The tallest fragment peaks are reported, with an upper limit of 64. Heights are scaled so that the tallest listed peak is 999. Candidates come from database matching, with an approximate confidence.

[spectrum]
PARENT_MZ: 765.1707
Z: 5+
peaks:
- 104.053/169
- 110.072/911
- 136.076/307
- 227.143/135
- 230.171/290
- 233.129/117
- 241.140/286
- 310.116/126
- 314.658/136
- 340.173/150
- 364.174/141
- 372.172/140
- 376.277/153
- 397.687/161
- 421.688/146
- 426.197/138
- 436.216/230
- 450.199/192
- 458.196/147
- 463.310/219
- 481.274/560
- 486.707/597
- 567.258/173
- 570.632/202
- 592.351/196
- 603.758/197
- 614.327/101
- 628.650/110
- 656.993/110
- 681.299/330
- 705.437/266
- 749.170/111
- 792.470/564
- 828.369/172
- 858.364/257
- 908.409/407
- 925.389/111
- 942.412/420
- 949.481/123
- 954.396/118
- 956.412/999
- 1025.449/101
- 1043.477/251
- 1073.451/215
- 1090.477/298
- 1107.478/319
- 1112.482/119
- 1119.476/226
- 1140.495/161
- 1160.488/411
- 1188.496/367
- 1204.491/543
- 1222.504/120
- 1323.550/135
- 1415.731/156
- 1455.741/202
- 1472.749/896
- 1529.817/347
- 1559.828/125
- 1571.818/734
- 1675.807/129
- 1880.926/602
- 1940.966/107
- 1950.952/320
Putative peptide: [+229.1629]-SK[+229.1629]YC[+57.0215]TETSGVHGDSPYGSGTM[+15.9949]DTHSLESK[+229.1629] (good)
Modified residues: a TMT 6/10/11-plex tag on the N-terminus, a TMT 6/10/11-plex tag on K2, carbamidomethylation on C4, oxidation on M21 and a TMT 6/10/11-plex tag on K29
Calculated monoisotopic mass: 3820.8129 Da
Precursor mass error: +1.1 ppm
Explained intensity: 33%
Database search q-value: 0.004
From protein: Supervillin (SVIL, O95425)
Protein's organism: Homo sapiens
Peak assignments:
- 376.277: y1 +K[+229.1629]
- 463.310: y2 +S
- 592.351: y3 +E
- 705.437: y4 +L
- 792.470: y5 +S
- 614.327: b6++
- 1415.731: b8 +TS
- 1472.749: b9 +G
- 1571.818: b10 +V
- 1880.926: b13 +HGD
- 310.116: HGD internal
- 104.053: imm. M
- 110.072: imm. H
- 136.076: imm. Y
- 230.171: tag ion

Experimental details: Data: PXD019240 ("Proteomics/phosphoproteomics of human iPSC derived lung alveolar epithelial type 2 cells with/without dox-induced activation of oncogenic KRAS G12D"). Source species: Homo sapiens. Sample conditions: strain: iPSC line with NKX2-1 GFP and SFTPC tdTomato reporters; material: iPSC-derived alveolar epithelial type 2 cells; genotype: doxycycline-inducible KRAS G12D in AAVS1; extract: whole proteome; tmt mix: doxycycline vs vehicle. Protease: trypsin. Source instrument: Q Exactive HF-X. Where isotope peaks gave a fragment's charge, it was converted to its singly charged m/z.